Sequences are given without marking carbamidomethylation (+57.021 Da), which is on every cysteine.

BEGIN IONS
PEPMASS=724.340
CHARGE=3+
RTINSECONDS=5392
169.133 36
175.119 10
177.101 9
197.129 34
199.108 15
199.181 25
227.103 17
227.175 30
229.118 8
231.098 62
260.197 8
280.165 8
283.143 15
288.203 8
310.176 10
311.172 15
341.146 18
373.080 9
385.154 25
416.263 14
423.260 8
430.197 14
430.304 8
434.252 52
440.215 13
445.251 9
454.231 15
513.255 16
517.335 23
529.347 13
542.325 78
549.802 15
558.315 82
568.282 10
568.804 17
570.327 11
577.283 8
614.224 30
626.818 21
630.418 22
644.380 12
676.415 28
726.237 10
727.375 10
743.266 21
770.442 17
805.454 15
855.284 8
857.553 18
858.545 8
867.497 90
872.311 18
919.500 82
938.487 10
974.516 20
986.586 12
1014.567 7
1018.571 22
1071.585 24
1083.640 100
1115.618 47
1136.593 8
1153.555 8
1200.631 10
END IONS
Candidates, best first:
1) (-17.03)-QLCNDEEVEGFPSLFLYK (99%)
PTMs: cyclisation to pyroglutamate on the N-terminus | Formula: C99H143N21O32S | Calculated monoisotopic mass: 2169.9929 Da | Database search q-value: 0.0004 | Source protein: Thioredoxin domain-containing protein (PSYICH_LOCUS3055, A0A9P0CJM9) | Location: 338-355 | Organism: Psylliodes chrysocephalus | Precursor neutral mass: 2169.998 Da
Identified fragments:
  197.129 a2
  310.176 y2
  385.154 b3
  423.260 y3
  434.252 y7++
  570.327 y4
  614.224 b5
  726.237 b6-NH3
  743.266 b6
  770.442 y6
  855.284 b7-NH3
  867.497 y7
  872.311 b7
  1014.567 y8
  1071.585 y9
  1200.631 y10
Looks chimeric with: LLVGGFGLCGIPENLISGLLK, 3+, precursor 724.08. Ions: b2 227.175, y2 260.197, y4 430.304, y5 517.335, y6 630.418, b7 644.380, b10 974.516, y9 986.586, y10 1083.640

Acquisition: The biological source of the sample is Psylliodes chrysocephalus. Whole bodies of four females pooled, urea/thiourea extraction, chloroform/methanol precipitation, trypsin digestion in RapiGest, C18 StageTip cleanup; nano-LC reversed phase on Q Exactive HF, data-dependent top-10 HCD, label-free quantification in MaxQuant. Experimental condition: material: whole body, adult females (pool of 4). Proteins were proteolysed with trypsin. MS2 fragmentation method: HCD.